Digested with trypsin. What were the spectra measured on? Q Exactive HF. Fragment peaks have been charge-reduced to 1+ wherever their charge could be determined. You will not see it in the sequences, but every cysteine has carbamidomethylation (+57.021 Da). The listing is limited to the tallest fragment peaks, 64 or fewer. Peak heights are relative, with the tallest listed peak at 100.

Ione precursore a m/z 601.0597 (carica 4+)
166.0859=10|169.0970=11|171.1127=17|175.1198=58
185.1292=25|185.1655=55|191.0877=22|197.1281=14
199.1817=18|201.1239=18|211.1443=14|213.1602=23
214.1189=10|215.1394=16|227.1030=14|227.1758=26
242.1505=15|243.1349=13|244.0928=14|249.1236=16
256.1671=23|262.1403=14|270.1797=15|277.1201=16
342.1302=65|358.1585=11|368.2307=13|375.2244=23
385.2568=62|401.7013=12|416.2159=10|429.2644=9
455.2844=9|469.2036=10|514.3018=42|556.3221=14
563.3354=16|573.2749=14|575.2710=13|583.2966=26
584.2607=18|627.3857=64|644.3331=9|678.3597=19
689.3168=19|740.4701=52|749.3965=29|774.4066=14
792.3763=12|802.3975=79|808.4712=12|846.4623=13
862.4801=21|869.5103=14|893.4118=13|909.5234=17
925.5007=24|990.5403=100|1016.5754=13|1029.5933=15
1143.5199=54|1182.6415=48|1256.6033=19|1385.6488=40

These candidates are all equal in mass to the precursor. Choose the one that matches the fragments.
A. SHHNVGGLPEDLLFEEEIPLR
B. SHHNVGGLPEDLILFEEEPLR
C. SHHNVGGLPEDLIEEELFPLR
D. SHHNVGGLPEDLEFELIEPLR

D, peptide SHHNVGGLPEDLEFELIEPLR. Matches (b and y ions) = 9 for A, 9 for B, 8 for C and 14 for D.

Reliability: confident
Peaks accounted for: 175.1198 y1, 385.2568 y3, 514.3018 y4, 627.3857 y5, 740.4701 y6, 869.5103 y7, 1016.5754 y8, 575.2710 b5, 689.3168 b7, 802.3975 b8, 401.7013 b8 2+, 1143.5199 b11, 1256.6033 b12, 1385.6488 b13, 368.2307 y3-NH3, 678.3597 y11-H2O 2+, 774.4066 a8, 214.1189 int. VGG, 342.1302 int. PED, 584.2607 int. PEDLE